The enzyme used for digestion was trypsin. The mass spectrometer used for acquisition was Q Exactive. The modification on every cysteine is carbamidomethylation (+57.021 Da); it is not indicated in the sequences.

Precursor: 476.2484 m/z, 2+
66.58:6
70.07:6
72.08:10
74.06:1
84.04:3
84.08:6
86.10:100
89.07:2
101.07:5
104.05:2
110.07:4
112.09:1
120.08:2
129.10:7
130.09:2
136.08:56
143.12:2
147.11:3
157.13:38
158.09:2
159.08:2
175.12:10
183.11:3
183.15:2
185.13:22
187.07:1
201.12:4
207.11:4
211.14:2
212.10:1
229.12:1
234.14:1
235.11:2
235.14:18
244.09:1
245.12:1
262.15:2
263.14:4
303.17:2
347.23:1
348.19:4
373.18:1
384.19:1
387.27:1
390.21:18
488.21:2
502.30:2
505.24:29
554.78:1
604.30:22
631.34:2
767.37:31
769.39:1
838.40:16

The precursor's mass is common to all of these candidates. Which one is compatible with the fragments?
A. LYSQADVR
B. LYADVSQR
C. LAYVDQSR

C, which is LAYVDQSR. Matched b and y ions stand at 2 for A, 6 for B and 10 for C.

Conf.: very strong
Fragment annotation: {"72.08": "immonium V", "84.04": "immonium Q-NH3", "86.10": "immonium L/I", "101.07": "immonium Q", "112.09": "immonium R-NH3", "136.08": "immonium Y", "157.13": "a2", "158.09": "y1-NH3", "175.12": "y1", "185.13": "b2", "207.11": "int AY-CO", "235.11": "int AY", "235.14": "int YV-CO", "244.09": "int DQ", "245.12": "y2-NH3", "262.15": "y2", "263.14": "int YV", "348.19": "b3", "373.18": "y3-NH3", "384.19": "y6++", "390.21": "y3", "488.21": "y4-NH3", "505.24": "y4", "604.30": "y5", "767.37": "y6", "838.40": "y7"}